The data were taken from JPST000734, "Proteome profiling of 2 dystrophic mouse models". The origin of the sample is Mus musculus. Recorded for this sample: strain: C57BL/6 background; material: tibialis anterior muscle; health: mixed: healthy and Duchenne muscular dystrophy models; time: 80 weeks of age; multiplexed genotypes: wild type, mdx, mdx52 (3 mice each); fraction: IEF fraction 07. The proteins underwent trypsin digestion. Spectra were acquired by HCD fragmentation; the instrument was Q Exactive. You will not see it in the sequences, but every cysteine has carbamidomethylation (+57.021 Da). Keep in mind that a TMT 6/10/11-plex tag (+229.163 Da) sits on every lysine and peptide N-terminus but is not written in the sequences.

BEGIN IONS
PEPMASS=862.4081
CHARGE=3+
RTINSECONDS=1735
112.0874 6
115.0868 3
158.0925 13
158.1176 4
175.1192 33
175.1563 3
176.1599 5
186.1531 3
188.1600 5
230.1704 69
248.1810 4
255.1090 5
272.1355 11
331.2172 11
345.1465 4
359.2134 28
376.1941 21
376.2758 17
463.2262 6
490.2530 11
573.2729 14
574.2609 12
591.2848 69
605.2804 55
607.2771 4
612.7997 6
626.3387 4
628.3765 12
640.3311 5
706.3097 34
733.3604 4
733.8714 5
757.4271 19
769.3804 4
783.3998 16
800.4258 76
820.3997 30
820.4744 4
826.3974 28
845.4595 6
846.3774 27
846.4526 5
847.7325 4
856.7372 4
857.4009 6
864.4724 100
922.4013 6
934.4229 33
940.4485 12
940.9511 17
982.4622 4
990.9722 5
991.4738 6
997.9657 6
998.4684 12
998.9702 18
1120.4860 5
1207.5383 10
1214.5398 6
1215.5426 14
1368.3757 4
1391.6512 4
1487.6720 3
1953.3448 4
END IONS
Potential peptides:
1. EMDTSEKGEADLDDQSSNR (99%)
Modified residues: only the fixed ones | Molecular formula: C97[13C]8H171N27[15N]2O44S | Calculated monoisotopic mass: 2584.1964 Da | Error: +2.3 ppm | Backbone bonds with an ion: 12 of 18 | Protein match: Protein phosphatase 1 regulatory subunit 12B (Ppp1r12b, Q8BG95)
Peak identities:
mz,ion
112.0874,imm. R-NH3
158.0925,y1-NH3
175.1192,y1
230.1704,tag ion
272.1355,y2-NH3
331.2172,a1
345.1465,y6-NH3(2+)
359.2134,b1
376.1941,y3
463.2262,y4
490.2530,b2
573.2729,y5-H2O
574.2609,y5-NH3
591.2848,y5
605.2804,b3
640.3311,b7(2+)
706.3097,y6
733.3604,b9(2+)
826.3974,b11(2+)
856.7372,precursor-NH3(3+)
922.4013,b6
934.4229,y8
940.4485,b13(2+)
940.9511,b13(2+) 13C
982.4622,y16-NH3(2+)
990.9722,y16(2+)
991.4738,y16(2+) 13C
997.9657,b14(2+)
998.4684,b14(2+) 13C
998.9702,b14(2+) 13C2
1120.4860,y10